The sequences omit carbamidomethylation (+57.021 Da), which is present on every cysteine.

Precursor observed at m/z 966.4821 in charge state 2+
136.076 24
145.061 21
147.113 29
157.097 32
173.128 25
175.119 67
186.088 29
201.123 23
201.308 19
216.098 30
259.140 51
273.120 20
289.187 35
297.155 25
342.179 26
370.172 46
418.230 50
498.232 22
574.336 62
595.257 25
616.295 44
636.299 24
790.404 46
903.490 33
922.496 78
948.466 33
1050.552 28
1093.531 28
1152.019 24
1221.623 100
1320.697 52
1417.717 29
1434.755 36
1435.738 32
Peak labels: 147.113 = y1; 418.230 = y4; 574.336 = y5; 790.404 = y7; 903.490 = y8; 1050.552 = y9; 1221.623 = y11; 1320.697 = y12; 370.172 = b4; 498.232 = b5; 1417.717 = y13-NH3; 157.097 = a2; 342.179 = a4; 145.061 = internal SG; 186.088 = internal GQ; 273.120 = internal SGQ
First choice: PSGQQNVGNFITDRPSSK
Conf.: about even, 50%
Also possible: PSGQQNVGNFITDKPSSR, about even, 40%
Another sequence also explains some of the peaks.
Observed mass: 1930.950 Da

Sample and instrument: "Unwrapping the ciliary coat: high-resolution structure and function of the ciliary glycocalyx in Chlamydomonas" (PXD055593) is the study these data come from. Source organism: Chlamydomonas reinhardtii. Sample details: strain: M32; genotype: wild type; material: isolated cilia. Proteins were digested with trypsin. Peptides were fragmented with HCD and the spectra were recorded on Q Exactive HF.